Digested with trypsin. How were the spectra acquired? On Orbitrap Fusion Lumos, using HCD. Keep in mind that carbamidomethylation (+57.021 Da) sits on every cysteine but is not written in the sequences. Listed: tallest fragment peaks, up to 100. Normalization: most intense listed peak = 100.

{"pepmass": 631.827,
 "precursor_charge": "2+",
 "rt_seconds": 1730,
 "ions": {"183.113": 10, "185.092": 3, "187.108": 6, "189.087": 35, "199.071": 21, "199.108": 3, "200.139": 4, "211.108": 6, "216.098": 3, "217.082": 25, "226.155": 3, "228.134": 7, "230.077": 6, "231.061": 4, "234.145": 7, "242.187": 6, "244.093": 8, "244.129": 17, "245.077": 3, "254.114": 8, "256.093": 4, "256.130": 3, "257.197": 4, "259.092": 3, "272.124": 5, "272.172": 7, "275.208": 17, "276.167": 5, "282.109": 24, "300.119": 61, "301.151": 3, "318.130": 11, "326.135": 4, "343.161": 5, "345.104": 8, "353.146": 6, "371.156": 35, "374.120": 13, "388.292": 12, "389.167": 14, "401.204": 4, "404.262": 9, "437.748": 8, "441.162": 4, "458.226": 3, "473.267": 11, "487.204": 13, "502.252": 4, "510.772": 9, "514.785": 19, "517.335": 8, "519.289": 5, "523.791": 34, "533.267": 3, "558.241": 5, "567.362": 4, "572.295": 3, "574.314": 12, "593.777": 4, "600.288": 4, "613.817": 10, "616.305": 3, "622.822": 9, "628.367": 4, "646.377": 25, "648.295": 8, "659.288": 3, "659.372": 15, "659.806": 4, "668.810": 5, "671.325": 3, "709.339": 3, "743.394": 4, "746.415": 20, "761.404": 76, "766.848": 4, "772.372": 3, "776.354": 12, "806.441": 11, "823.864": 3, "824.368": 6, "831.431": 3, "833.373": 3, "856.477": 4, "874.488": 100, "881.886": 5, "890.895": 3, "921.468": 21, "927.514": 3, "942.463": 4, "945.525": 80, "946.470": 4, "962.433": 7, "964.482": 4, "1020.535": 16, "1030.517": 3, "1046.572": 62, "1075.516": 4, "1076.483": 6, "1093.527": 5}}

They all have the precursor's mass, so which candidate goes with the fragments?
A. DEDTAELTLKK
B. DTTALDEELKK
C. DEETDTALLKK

Candidate B: DTTALDEELKK. Matched ions (b and y): 4 for A, 16 for B and 5 for C.

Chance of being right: 0.99
Fragment ions: 189.087 = a2; 199.071 = b2-H2O; 217.082 = b2; 242.187 = int. LK; 245.077 = int. DE; 257.197 = y2-H2O; 259.092 = int. EE; 275.208 = y2; 300.119 = b3-H2O; 318.130 = b3; 371.156 = b4-H2O; 374.120 = int. DEE; 388.292 = y3; 389.167 = b4; 401.204 = int. TALD; 437.748 = y7++; 473.267 = y8++; 487.204 = int. LDEE; 502.252 = b5; 514.785 = y9-H2O++; 517.335 = y4; 523.791 = y9++; 574.314 = y10++; 622.822 = p-H2O++; 628.367 = y5-H2O; 646.377 = y5; 743.394 = y6-H2O; 761.404 = y6; 856.477 = y7-H2O; 874.488 = y7; 927.514 = y8-H2O; 945.525 = y8; 1046.572 = y9